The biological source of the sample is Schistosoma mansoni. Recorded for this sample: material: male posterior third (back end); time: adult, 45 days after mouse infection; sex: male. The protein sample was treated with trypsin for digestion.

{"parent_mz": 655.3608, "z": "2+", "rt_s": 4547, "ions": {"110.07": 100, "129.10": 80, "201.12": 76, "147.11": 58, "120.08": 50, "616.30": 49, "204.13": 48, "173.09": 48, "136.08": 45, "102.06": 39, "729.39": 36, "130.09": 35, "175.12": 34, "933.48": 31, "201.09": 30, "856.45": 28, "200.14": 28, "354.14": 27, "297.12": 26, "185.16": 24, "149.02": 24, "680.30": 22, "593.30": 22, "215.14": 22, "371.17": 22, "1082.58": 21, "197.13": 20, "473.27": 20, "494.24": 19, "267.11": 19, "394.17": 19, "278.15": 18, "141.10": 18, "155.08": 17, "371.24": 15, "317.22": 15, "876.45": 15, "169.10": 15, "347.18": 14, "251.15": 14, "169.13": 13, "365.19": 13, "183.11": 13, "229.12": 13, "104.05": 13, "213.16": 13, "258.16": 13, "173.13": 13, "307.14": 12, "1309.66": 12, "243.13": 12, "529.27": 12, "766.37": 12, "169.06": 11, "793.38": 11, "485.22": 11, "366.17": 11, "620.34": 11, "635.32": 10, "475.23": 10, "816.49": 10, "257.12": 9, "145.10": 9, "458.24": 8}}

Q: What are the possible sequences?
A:
  NIHEVIDTAIGK 0.99

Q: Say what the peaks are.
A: 102.06 is immonium E; 110.07 is immonium H; 129.10 is y1-18; 130.09 is y1-17; 147.11 is y1; 200.14 is a2; 204.13 is y2; 317.22 is y3; 347.18 is b3-18; 365.19 is b3; 366.17 is int(HEV); 473.27 is y9^2; 494.24 is b4; 593.30 is b5; 816.49 is y8; 1082.58 is y10

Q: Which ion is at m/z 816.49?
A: The peak at m/z 816.49 is y8: the last 8 residues (VIDTAIGK), charge 1+.

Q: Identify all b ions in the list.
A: b3, b4 and b5.